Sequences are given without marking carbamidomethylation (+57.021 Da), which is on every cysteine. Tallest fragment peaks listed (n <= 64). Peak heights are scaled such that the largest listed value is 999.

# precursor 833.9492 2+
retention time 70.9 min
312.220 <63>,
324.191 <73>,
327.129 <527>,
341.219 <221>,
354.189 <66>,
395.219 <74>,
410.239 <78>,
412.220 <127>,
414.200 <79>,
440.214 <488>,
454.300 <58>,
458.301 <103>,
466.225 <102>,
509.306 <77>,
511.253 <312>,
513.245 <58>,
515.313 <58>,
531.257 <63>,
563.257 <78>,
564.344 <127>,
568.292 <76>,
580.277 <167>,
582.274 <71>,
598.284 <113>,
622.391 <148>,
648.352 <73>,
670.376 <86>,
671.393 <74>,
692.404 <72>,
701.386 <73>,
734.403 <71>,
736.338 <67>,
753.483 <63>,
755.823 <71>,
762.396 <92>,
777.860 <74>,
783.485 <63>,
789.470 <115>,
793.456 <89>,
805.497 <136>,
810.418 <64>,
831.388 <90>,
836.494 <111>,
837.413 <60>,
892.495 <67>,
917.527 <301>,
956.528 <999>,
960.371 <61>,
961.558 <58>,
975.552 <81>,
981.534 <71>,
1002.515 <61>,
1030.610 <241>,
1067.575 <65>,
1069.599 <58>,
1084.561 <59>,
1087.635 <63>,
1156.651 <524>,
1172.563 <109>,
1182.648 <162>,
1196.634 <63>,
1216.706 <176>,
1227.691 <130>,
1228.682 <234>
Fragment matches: 956.528 -> y8, 1069.599 -> y9, 1156.651 -> y10, 1227.691 -> y11, 327.129 -> b3, 440.214 -> b4, 511.253 -> b5, 598.284 -> b6, 580.277 -> b6-H2O, 412.220 -> a4
Putative peptide: (+26)-DANLASIPVEELIEK
Confidence in the match: possible, 40%
Measured neutral mass: 1665.884 Da

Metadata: Biological source: Arabidopsis thaliana. Sample details: extract: IgG bead affinity purification, in-gel tryptic digest. The digesting enzyme was trypsin. The experiment used maXis as its mass spectrometer.